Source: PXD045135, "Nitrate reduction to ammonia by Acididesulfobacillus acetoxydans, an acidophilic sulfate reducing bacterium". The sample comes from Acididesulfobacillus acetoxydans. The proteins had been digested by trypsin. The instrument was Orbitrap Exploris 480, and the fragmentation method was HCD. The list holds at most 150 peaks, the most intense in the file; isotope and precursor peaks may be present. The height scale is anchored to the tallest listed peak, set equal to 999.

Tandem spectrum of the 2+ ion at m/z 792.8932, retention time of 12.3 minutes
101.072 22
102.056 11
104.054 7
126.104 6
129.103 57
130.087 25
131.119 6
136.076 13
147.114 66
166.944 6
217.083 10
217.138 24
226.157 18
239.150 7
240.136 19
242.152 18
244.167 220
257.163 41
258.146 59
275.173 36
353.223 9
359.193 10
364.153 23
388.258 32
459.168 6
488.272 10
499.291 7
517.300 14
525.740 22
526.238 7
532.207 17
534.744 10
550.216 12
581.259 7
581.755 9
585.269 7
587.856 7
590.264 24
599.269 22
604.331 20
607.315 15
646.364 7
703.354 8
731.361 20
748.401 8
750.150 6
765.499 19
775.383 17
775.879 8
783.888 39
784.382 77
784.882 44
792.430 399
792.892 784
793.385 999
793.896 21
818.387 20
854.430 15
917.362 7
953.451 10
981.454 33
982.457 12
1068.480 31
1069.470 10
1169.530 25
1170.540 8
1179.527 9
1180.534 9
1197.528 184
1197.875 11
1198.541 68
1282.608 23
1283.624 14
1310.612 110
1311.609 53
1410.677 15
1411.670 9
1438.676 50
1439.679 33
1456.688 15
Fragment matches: 147.11 (y1 +K), 275.17 (y2 +Q), 388.26 (y3 +L), 517.30 (y4 +E), 604.33 (y5 +S), 854.43 (y7 +SY), 488.27 (b4), 731.36 (b6 +NE), 818.39 (b7 +S), 981.45 (b8 +Y), 1068.48 (b9 +S), 534.74 (b9 2+), 1197.53 (b10 +E), 599.27 (b10 2+), 1310.61 (b11 +L), 1438.68 (b12 +Q), 129.10 (y1-H2O), 130.09 (y1-NH3), 257.16 (y2-H2O), 258.15 (y2-NH3), 499.29 (y4-H2O), 525.74 (b9-H2O 2+), 1179.53 (b10-H2O), 590.26 (b10-H2O 2+), 217.14 (a2), 953.45 (a8), 1169.53 (a10), 1410.68 (a12), 783.89 (prec-H2O 2+), 784.38 (prec-NH3 2+), 792.89 (prec 2+), 217.08 (internal ES), 242.15 (internal LQ), 101.07 (Imm-Q), 102.06 (Imm-E), 104.05 (Imm-M), 136.08 (Imm-Y), 526.24 (b9-H2O 2+ isotope), 784.88 (prec-NH3 2+ isotope), 982.46 (b8 isotope), 1170.54 (a10 isotope), 1180.53 (b10-H2O isotope), 1198.54 (b10 isotope), 1311.61 (b11 isotope), 1411.67 (a12 isotope), 1439.68 (b12 isotope)
Best candidate: MLSRNESYSELQK
Match confidence: 0.99
Other candidates: none
Modified residues: none; Cleavages seen: 8 of 12; From protein: HD/PDEase domain protein (DEACI_0302, A0A8S0XAC0); Organism: Acididesulfobacillus acetoxydans; Observed mass: 1583.772 Da; Residues the ladder does not order: M1-R4, N5-E6